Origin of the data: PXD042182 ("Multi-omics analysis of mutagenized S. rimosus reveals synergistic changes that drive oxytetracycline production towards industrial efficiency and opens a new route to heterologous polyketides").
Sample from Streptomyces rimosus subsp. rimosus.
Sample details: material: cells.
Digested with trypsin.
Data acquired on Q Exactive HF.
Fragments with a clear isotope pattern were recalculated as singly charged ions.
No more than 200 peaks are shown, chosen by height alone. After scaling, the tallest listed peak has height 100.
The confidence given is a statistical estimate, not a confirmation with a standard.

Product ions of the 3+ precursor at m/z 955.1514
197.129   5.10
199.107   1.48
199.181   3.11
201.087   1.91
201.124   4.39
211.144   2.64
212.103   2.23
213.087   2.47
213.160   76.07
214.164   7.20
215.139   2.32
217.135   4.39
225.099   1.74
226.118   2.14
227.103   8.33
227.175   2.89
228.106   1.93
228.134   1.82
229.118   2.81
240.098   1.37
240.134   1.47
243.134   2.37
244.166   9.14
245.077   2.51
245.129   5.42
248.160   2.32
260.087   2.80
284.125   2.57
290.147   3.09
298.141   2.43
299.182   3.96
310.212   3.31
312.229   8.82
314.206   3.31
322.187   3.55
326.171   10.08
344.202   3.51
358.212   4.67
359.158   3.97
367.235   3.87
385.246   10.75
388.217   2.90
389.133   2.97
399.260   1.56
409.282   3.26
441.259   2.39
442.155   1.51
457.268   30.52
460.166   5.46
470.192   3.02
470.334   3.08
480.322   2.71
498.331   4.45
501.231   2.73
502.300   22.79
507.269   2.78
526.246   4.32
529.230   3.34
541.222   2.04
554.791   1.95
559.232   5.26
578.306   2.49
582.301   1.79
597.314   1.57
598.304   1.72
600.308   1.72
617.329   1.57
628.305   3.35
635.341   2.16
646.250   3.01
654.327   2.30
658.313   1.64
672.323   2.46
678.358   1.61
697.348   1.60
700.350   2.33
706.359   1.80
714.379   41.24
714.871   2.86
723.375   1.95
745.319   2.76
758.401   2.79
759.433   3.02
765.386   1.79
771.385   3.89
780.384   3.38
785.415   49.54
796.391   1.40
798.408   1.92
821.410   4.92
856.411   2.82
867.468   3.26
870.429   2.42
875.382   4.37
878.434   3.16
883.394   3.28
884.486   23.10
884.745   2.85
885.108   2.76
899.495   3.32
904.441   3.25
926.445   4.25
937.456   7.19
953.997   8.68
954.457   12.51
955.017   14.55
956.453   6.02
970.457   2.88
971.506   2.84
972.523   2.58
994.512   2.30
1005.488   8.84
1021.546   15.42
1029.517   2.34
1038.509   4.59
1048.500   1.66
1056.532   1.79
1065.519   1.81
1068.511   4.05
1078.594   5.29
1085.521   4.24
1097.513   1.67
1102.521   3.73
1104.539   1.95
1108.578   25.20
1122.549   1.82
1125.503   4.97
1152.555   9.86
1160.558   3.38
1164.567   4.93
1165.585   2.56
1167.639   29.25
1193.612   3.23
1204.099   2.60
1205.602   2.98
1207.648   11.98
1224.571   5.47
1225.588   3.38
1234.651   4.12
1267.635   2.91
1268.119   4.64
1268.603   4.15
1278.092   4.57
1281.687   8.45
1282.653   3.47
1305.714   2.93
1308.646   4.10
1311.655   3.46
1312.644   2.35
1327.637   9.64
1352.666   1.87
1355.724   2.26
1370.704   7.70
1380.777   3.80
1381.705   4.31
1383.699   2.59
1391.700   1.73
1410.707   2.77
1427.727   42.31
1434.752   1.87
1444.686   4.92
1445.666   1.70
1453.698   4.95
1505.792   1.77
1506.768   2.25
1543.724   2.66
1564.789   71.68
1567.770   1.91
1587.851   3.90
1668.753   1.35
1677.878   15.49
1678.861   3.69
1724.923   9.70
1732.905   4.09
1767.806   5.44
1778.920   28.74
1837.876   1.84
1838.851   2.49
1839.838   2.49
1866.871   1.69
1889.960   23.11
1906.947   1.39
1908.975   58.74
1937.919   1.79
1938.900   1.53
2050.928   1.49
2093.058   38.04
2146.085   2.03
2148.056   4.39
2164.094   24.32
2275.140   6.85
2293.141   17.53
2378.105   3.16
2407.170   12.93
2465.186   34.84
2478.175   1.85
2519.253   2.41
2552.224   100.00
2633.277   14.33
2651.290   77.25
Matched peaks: 290.147 y2, 502.300 y4, 617.329 y5, 714.379 y6, 785.415 y7, 884.486 y8, 1021.546 y9, 1108.578 y10, 554.791 y10++, 1207.648 y11, 1370.704 y12, 1427.727 y13, 1564.789 y14, 1677.878 y15, 1778.920 y16, 2093.058 y18, 2164.094 y19, 2293.141 y20, 2465.186 y22, 2552.224 y23, 2651.290 y24, 213.160 b2, 312.229 b3, 399.260 b4, 700.350 b7, 771.385 b8, 1085.521 b10, 878.434 b16++, 697.348 y6-NH3, 867.468 y8-NH3, 1410.707 y13-NH3, 1889.960 y17-NH3, 1038.509 y18-NH3++, 2146.085 y19-H2O, 2275.140 y20-H2O, 2633.277 y24-H2O, 1068.511 b10-NH3, 197.129 internal-TI-H2O, 201.087 internal-EA, 201.124 internal-DL-CO, 213.087 internal-PD, 215.139 internal-TI, 225.099 internal-SH, 229.118 internal-DL, 245.077 internal-DE, 260.087 internal-SGD, 284.125 internal-APD, 326.171 internal-PDL, 359.158 internal-VSGD, 389.133 internal-SGDE, 214.164 b2 isotope
Proposed sequence: VIVSGDEAWQTIHGYVSHVAPDLVDR (99%)
Monoisotopic mass: 2862.4301 Da | Error: +0.8 ppm | Bonds covered: 20 of 25 | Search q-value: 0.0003 | Protein's organism: Streptomyces rimosus | Observed mass: 2862.432 Da | Stretches of unproven order: V1-I2, G5-D6, W9-Q10, L23-V24, D25-R26